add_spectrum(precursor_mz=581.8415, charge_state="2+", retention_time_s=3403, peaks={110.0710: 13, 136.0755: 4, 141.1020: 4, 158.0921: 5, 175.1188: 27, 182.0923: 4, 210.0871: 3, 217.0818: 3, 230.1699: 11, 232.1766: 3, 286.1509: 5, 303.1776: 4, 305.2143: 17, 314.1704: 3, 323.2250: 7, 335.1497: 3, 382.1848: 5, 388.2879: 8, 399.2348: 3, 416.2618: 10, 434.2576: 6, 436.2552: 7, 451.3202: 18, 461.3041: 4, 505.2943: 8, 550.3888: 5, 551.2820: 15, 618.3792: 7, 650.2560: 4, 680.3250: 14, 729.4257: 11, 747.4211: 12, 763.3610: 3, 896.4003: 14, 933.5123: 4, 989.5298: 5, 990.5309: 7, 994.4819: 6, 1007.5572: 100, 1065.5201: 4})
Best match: (+304.21)-EALELQR (confidence 99%)
PTMs: a TMTpro tag on the N-terminus
Elemental formula: C44[13C]7H88N12[15N]2O16
Theoretical neutral mass: 1161.6678 Da
Bonds covered: 6 of 6
Taxon: Mus musculus
Order not shown by the fragments: none
Peak annotations: y1 = 175.12, y2 = 303.18, y3 = 416.26, y6 = 729.43, b1 = 434.26, b2 = 505.29, b3 = 618.38, b4 = 747.42, y1-NH3 = 158.09, y2-NH3 = 286.15, y3-NH3 = 399.23, int ALE = 314.17, intact tag = 305.21

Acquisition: Organism of origin: Mus musculus. Sample details: material: chondrocytes; extract: total protein (unenriched); fraction: 06. The peptides come from proteins digested with trypsin. Data acquired on Orbitrap Fusion Lumos.